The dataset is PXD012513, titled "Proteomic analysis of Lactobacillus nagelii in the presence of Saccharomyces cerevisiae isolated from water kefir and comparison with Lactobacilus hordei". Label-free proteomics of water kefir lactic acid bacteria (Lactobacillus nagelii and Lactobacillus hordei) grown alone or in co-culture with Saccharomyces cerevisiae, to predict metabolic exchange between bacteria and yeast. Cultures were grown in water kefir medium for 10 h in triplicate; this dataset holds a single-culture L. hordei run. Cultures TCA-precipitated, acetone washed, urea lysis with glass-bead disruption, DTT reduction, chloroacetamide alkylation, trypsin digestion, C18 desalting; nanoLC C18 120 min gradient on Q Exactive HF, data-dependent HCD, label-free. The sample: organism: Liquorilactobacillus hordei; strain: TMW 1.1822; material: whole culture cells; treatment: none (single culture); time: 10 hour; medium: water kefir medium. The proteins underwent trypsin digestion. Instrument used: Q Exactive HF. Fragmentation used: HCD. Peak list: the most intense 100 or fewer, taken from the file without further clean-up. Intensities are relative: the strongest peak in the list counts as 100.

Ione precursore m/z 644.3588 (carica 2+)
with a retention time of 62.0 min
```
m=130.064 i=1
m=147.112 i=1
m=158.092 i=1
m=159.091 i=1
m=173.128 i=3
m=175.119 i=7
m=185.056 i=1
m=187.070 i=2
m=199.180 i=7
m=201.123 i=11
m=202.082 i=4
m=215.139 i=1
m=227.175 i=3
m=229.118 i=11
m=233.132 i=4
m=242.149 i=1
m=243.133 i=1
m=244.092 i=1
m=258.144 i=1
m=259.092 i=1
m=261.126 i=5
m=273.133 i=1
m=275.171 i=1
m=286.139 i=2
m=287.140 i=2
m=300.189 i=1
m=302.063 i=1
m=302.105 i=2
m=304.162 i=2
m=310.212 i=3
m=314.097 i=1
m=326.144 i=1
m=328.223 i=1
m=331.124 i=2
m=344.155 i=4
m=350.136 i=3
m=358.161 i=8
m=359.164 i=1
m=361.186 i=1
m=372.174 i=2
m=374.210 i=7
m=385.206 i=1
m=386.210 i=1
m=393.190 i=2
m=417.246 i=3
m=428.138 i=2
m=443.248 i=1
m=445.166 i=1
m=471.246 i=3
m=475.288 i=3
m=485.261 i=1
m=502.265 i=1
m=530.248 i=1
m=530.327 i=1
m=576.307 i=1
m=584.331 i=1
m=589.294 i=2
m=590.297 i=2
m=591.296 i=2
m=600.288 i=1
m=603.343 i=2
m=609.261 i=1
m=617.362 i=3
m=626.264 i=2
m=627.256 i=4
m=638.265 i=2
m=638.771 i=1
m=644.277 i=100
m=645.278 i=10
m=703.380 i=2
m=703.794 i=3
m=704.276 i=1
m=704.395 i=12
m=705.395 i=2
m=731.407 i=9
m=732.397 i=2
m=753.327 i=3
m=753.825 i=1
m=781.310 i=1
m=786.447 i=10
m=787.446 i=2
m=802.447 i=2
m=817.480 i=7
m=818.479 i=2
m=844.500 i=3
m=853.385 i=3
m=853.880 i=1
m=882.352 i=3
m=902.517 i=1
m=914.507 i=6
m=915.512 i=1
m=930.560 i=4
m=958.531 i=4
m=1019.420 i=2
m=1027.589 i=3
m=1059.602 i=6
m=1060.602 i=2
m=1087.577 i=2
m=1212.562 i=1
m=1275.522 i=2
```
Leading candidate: VEELITQSIQK
Estimated probability: 0.99
PTMs: none | Molecular formula: C56H98N14O20 | Calculated mass: 1286.7082 Da | Explained intensity: 23% | Protein: Flagellar biosynthesis protein FlhA (flhA, A0A0A7RFN2) | Protein's organism: Liquorilactobacillus hordei | Neutral mass: 1286.703 Da
Assignments: 704.395 is y6, 229.118 is b2, 201.123 is a2, 358.161 is b3, 817.480 is y7, 1059.602 is y9, 930.560 is y8, 471.246 is b4, 310.212 is int(LIT-H2O), 475.288 is y4, 705.395 is y6+i, 818.479 is y7+i, 603.343 is y5, 1060.602 is y9+i, 372.174 is int(EEL), 275.171 is y2, 443.248 is a4, 485.261 is int(EELI), 258.144 is y2-NH3, 328.223 is int(LIT), 584.331 is b5, 147.112 is y1, 359.164 is b3+i
Probable second peptide in the scan: SNENINSIIER (2+), giving 175.119 is y1, 202.082 is b2, 304.162 is y2, 331.124 is b3, 417.246 is y3, 445.166 is b4, 530.327 is y4, 617.362 is y5, 731.407 is y6, 958.531 is y8, 1087.577 is y9